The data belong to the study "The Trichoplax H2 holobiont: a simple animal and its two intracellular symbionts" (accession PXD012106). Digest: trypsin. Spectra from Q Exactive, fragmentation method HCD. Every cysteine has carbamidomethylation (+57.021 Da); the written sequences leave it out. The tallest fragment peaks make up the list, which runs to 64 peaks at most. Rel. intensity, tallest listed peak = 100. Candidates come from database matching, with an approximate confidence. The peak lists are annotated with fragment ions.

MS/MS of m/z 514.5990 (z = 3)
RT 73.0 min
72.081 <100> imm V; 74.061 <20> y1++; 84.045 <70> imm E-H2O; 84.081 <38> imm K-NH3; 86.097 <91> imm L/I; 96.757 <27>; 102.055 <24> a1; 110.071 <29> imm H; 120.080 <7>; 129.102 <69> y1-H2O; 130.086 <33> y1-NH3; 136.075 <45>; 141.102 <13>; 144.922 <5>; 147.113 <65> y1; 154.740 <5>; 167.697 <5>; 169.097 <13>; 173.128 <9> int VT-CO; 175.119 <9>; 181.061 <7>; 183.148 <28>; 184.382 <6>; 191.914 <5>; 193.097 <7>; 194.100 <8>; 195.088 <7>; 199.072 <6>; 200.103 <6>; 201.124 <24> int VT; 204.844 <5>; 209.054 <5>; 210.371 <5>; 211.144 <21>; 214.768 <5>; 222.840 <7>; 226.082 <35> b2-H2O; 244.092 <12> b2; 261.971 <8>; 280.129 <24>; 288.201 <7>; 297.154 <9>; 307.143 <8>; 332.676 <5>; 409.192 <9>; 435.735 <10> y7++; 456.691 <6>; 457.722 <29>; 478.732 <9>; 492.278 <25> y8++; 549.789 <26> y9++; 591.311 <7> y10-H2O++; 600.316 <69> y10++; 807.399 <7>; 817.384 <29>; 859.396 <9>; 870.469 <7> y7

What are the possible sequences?
ENVTDLSHKELEK
Estimated probability: 99%

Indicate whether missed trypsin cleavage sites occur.
The peptide has 1, after K9.

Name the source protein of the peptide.
Letm1 RBD domain-containing protein (TRIADDRAFT_63756, B3RS84, Trichoplax adhaerens), residues 316 to 328.

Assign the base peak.
Peak m/z 72.081 -> imm V: the immonium ion of valine.